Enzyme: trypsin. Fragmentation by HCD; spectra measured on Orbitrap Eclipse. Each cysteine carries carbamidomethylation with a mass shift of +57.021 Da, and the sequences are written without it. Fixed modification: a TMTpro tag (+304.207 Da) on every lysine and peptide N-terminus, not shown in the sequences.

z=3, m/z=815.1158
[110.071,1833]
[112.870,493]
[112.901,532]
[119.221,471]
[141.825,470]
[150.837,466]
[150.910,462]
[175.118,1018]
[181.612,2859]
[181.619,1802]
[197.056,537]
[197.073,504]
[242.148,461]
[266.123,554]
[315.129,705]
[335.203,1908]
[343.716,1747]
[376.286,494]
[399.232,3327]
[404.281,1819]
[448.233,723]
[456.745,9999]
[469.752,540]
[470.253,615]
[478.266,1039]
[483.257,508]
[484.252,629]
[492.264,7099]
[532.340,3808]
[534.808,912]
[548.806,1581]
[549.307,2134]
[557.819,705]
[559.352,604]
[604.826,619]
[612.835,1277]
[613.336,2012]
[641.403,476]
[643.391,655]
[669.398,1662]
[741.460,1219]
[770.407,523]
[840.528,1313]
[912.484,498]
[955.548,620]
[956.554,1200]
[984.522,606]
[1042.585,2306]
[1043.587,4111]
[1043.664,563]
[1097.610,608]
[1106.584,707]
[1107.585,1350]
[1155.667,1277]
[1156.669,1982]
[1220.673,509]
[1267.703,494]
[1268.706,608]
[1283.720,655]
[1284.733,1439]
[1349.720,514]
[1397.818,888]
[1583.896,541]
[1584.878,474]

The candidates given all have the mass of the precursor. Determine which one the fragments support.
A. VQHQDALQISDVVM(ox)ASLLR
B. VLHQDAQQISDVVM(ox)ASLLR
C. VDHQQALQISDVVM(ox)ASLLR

A fits best. The matched b and y ions number 14 for A, 7 for B and 10 for C.

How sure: very high
Fragment assignments: 456.75 is b5²⁺, 492.26 is b6²⁺, 532.34 is b2, 399.23 is b4²⁺, 1042.59 is y10-CH4SO, 549.31 is b7²⁺+i, 335.20 is b3²⁺, 110.07 is imm(H), 404.28 is b1, 669.40 is b3, 548.81 is b7²⁺, 840.53 is y8-CH4SO, 612.84 is b8²⁺, 1155.67 is y11-CH4SO, 741.46 is y7-CH4SO, 175.12 is y1, 448.23 is b5-NH3²⁺, 1106.58 is y10, 315.13 is internal QDA, 1283.72 is y12-CH4SO, 955.55 is y9-CH4SO, 559.35 is y5, 266.12 is internal QH, 770.41 is b11²⁺, 483.26 is b6-H2O²⁺, 912.48 is b5, 376.29 is a1, 641.40 is a3, 242.15 is internal LQ